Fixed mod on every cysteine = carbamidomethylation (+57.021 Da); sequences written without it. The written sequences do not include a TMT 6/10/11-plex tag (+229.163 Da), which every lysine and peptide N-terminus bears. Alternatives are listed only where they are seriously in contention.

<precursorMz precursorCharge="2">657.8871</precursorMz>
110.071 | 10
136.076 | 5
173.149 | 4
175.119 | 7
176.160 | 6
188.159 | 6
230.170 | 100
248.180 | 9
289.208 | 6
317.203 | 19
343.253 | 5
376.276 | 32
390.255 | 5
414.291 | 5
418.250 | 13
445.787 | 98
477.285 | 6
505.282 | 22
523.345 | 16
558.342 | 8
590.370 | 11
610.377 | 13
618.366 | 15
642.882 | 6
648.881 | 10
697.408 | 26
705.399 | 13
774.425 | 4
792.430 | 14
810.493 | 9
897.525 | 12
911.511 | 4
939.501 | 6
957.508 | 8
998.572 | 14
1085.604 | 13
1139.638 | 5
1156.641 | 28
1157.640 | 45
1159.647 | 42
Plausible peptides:
- STSISSFK | very strong
Precursor mass error: -0.0 ppm | Matched intensity: 55% | Bond coverage: 7 of 7 | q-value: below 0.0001 | Order not shown by the fragments: none
Annotated peaks: intact tag at 230.170; a1 at 289.208; b1 at 317.203; y1 at 376.276; a2 at 390.255; b2 at 418.250; a3 at 477.285; b3 at 505.282; y2 at 523.345; a4 at 590.370; y3 at 610.377; b4 at 618.366; precursor-H2O^2+ at 648.881; y4 at 697.408; b5 at 705.399; b6-H2O at 774.425; b6 at 792.430; y5 at 810.493; y6 at 897.525; a7 at 911.511; b7 at 939.501; y7 at 998.572

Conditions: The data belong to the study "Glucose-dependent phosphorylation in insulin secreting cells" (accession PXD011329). The material is from Rattus norvegicus. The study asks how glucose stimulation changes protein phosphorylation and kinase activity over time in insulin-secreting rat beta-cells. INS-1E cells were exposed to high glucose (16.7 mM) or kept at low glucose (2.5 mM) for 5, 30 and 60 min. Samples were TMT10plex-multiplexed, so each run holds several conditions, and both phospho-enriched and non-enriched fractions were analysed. The protease used was trypsin. The instrument was LTQ Orbitrap Elite.